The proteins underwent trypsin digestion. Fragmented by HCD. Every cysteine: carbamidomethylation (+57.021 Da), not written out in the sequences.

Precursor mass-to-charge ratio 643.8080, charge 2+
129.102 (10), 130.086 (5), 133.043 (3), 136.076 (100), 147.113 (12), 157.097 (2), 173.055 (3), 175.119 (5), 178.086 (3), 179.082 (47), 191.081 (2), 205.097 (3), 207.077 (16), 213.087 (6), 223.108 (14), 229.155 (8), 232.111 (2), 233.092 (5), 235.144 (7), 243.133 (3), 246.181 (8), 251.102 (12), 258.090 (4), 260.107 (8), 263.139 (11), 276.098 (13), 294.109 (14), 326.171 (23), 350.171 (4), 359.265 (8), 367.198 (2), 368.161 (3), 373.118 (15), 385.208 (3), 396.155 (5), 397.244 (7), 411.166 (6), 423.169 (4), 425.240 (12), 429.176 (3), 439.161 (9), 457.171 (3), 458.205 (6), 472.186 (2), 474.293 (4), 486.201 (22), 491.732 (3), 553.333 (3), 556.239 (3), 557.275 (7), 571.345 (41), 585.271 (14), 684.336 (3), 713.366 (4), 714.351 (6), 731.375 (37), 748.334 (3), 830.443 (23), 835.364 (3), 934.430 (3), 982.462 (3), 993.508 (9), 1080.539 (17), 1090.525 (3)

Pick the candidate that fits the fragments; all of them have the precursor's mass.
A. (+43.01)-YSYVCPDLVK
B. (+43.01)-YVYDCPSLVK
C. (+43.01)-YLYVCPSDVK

A. Compare the matched b and y ions: 13 for A, 5 for B and 4 for C.

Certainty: 99%
Peaks accounted for: 129.102 = y(1)-18 | 130.086 = y(1)-17 | 133.043 = imm C(cam) | 136.076 = imm Y | 147.113 = y(1) | 179.082 = a(1) | 207.077 = b(1) | 213.087 = int. PD | 223.108 = int. SY-28 | 229.155 = y(2)-17 | 232.111 = int. VC-28 | 233.092 = int. SY-18 | 235.144 = int. YV-28 | 246.181 = y(2) | 251.102 = int. SY | 258.090 = int. CP | 260.107 = int. VC | 263.139 = int. YV | 276.098 = b(2)-18 | 294.109 = b(2) | 326.171 = int. PDL | 350.171 = int. SYV | 359.265 = y(3) | 373.118 = int. CPD | 423.169 = int. YVC | 425.240 = int. PDLV | 429.176 = a(3) | 439.161 = b(3)-18 | 457.171 = b(3) | 472.186 = int. VCPD | 474.293 = y(4) | 486.201 = int. CPDL | 553.333 = y(5)-18 | 556.239 = b(4) | 571.345 = y(5) | 713.366 = y(6)-18 | 714.351 = y(6)-17 | 731.375 = y(6) | 830.443 = y(7) | 993.508 = y(8) | 1080.539 = y(9)